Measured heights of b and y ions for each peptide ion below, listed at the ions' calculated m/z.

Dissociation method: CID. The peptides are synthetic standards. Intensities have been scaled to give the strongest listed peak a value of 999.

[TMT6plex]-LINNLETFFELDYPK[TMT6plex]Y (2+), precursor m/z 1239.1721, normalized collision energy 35
m/z 456.338 intensiteit 161 (b2)
m/z 539.339 intensiteit 161 (y2)
m/z 570.381 intensiteit 161 (b3)
m/z 636.392 intensiteit 548 (y3)
m/z 652.342 intensiteit 64 (y8^2)
m/z 684.424 intensiteit 258 (b4)
m/z 776.400 intensiteit 64 (y10^2)
m/z 797.508 intensiteit 290 (b5)
m/z 799.455 intensiteit 935 (y4)
m/z 897.464 intensiteit 129 (y12^2)
m/z 914.482 intensiteit 161 (y5)
m/z 926.551 intensiteit 644 (b6)
m/z 954.485 intensiteit 129 (y13^2)
m/z 1011.507 intensiteit 64 (y14^2)
m/z 1027.599 intensiteit 258 (b7)
m/z 1148.635 intensiteit 258 (b15^2)
m/z 1156.609 intensiteit 193 (y7)
m/z 1174.667 intensiteit 999 (b8)
m/z 1303.677 intensiteit 161 (y8)
m/z 1321.735 intensiteit 64 (b9)
m/z 1450.778 intensiteit 193 (b10)
m/z 1551.793 intensiteit 129 (y10)
m/z 1563.862 intensiteit 32 (b11)
m/z 1678.889 intensiteit 612 (b12)
m/z 1680.836 intensiteit 161 (y11)
m/z 1841.952 intensiteit 97 (b13)

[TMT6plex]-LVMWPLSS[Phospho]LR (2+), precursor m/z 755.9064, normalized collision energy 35
m/z 288.203 intensiteit 609 (y2)
m/z 328.162 intensiteit 20 (y5^2)
m/z 343.254 intensiteit 599 (b1)
m/z 376.689 intensiteit 999 (y6^2)
m/z 442.323 intensiteit 519 (b2)
m/z 455.201 intensiteit 110 (y3)
m/z 469.728 intensiteit 70 (y7^2)
m/z 535.249 intensiteit 120 (y8^2)
m/z 542.233 intensiteit 370 (y4)
m/z 573.363 intensiteit 949 (b3)
m/z 584.783 intensiteit 250 (y9^2)
m/z 655.317 intensiteit 539 (y5)
m/z 759.443 intensiteit 210 (b4)
m/z 856.495 intensiteit 170 (b5)
m/z 938.450 intensiteit 260 (y7)
m/z 969.579 intensiteit 350 (b6)
m/z 1056.611 intensiteit 180 (b7)
m/z 1069.490 intensiteit 250 (y8)
m/z 1168.558 intensiteit 300 (y9)
m/z 1223.610 intensiteit 30 (b8)
m/z 1336.694 intensiteit 180 (b9)

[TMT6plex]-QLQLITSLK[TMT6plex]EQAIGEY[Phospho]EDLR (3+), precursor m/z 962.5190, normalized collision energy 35
m/z 288.203 intensiteit 160 (y2)
m/z 358.229 intensiteit 70 (b1)
m/z 403.230 intensiteit 30 (y3)
m/z 471.313 intensiteit 70 (b2)
m/z 532.273 intensiteit 10 (y4)
m/z 599.371 intensiteit 110 (b3)
m/z 637.277 intensiteit 20 (y10^2)
m/z 701.798 intensiteit 30 (y11^2)
m/z 712.456 intensiteit 120 (b4)
m/z 742.484 intensiteit 220 (b9^2)
m/z 775.302 intensiteit 120 (y5)
m/z 807.006 intensiteit 300 (b10^2)
m/z 825.540 intensiteit 150 (b5)
m/z 871.035 intensiteit 350 (b11^2)
m/z 880.427 intensiteit 70 (y12^2)
m/z 904.345 intensiteit 130 (y6)
m/z 906.553 intensiteit 659 (b12^2)
m/z 926.587 intensiteit 250 (b6)
m/z 936.969 intensiteit 979 (y13^2)
m/z 980.485 intensiteit 40 (y14^2)
m/z 991.606 intensiteit 80 (b14^2)
m/z 1013.619 intensiteit 50 (b7)
m/z 1031.009 intensiteit 60 (y15^2)
m/z 1056.127 intensiteit 180 (b15^2)
m/z 1074.450 intensiteit 90 (y8)
m/z 1087.551 intensiteit 60 (y16^2)
m/z 1126.703 intensiteit 50 (b8)
m/z 1144.093 intensiteit 60 (y17^2)
m/z 1145.487 intensiteit 130 (y9)
m/z 1177.642 intensiteit 40 (b16^2)
m/z 1208.122 intensiteit 20 (y18^2)
m/z 1242.164 intensiteit 60 (b17^2)
m/z 1264.664 intensiteit 120 (y19^2)
m/z 1273.546 intensiteit 40 (y10)
m/z 1299.677 intensiteit 999 (b18^2)
m/z 1356.219 intensiteit 80 (b19^2)
m/z 1402.589 intensiteit 20 (y11)
m/z 1483.961 intensiteit 30 (b9)
m/z 1741.062 intensiteit 10 (b11)
m/z 1759.847 intensiteit 10 (y12)

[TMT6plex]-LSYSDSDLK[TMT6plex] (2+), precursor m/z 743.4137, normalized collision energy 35
m/z 343.254 intensiteit 110 (b1)
m/z 376.276 intensiteit 110 (y1)
m/z 430.286 intensiteit 70 (b2)
m/z 489.360 intensiteit 999 (y2)
m/z 593.350 intensiteit 110 (b3)
m/z 604.387 intensiteit 40 (y3)
m/z 680.382 intensiteit 70 (b4)
m/z 691.419 intensiteit 490 (y4)
m/z 795.409 intensiteit 609 (b5)
m/z 806.446 intensiteit 80 (y5)
m/z 882.441 intensiteit 30 (b6)
m/z 893.478 intensiteit 100 (y6)
m/z 997.468 intensiteit 849 (b7)
m/z 1056.541 intensiteit 100 (y7)
m/z 1110.552 intensiteit 100 (b8)
m/z 1143.573 intensiteit 250 (y8)